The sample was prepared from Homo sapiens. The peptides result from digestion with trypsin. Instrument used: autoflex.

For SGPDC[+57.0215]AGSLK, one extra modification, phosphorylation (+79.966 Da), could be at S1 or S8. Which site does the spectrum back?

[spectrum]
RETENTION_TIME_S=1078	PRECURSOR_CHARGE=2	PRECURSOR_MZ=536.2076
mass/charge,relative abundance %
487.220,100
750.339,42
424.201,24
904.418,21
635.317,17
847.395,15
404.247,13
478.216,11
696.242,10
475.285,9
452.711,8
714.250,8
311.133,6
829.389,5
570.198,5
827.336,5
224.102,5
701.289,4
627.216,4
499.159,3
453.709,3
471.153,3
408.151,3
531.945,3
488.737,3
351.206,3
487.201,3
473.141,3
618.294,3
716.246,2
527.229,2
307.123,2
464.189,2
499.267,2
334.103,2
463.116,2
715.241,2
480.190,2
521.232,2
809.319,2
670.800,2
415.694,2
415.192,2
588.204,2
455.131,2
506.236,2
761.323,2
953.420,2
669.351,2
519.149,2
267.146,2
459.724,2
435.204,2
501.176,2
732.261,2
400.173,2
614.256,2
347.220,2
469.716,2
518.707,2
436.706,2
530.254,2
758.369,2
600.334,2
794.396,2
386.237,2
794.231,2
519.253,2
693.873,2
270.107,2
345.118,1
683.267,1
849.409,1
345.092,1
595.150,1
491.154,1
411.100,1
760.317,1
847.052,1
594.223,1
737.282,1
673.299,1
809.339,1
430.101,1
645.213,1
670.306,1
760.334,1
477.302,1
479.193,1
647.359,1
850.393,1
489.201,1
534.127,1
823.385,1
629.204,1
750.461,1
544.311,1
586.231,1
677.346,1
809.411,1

Fits S1, not S8: y8^2 at 424.201, y7 at 750.339 and y9 at 904.418. The answer is S1, corresponding to S[+79.9663]GPDC[+57.0215]AGSLK.

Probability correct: 99%
Assigned peaks: y4 404.247; y5 475.285; y6 635.317; y7 750.339; y8 847.395; y8^2 424.201; y9 904.418; y9^2 452.711; y4-18 386.237; y6-17 618.294; y8-18 829.389; y8-18^2 415.192; y8-17^2 415.694; b3-98 224.102; b5-98 499.159; b6-98 570.198; b7-98 627.216; b8-98 714.250; b9-98 827.336; prec-98^2 487.220; internal GPD 270.107; internal PDC[+57.0215]AG 501.176; internal PDC[+57.0215]AGS 588.204